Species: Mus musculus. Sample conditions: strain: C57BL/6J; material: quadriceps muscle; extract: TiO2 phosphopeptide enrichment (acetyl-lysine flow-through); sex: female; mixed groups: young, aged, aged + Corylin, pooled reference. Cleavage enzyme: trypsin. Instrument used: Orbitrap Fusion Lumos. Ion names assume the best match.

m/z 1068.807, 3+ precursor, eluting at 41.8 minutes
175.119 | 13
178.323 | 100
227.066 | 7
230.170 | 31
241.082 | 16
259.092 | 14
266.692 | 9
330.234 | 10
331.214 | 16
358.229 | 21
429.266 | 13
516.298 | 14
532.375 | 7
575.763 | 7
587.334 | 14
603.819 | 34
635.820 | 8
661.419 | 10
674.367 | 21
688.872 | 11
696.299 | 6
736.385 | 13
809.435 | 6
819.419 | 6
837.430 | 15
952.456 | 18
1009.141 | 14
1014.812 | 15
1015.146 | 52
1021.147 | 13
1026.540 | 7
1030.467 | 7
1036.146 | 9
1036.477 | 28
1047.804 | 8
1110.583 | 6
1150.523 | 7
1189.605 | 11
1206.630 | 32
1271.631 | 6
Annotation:
- y1 +R, 175.119
- y2 +K(+229.16), 532.375
- y2 2+, 266.692
- y3 +E, 661.419
- y3 2+, 331.214
- y6 +SYD, 1026.540
- y8 2+ +PM(+15.99), 635.820
- b1 +(+229.16)-Q, 358.229
- b2 +A, 429.266
- b3 +S, 516.298
- b4 +A, 587.334
- b5 +S, 674.367
- b6 +Y, 837.430
- b7 +D, 952.456
- y8-CH4SO, 1206.630
- y8-CH4SO 2+, 603.819
- b6-H2O, 819.419
- b9-H3PO4, 1150.523
- a1, 330.234
- a6, 809.435
- precursor-H3PO4 3+, 1036.146
- tag ion, 230.170
- precursor-H3PO4 3+ M+1, 1036.477
Top candidate: (+229.16)-QASASYDS(+79.97)EEEEEGLPM(+15.99)SYDEK(+229.16)R [very strong, 99%]
Theoretical neutral mass: 3203.3895 Da
Intensity explained: 53%
Cleavages seen: 12 of 22
Protein match: Bromodomain-containing protein 3 (Brd3, Q8K2F0)
Location: 557-579
Precursor neutral mass: 3203.399 Da
Residues whose order the peaks leave open: S8-L15, P16-M17, S18-D20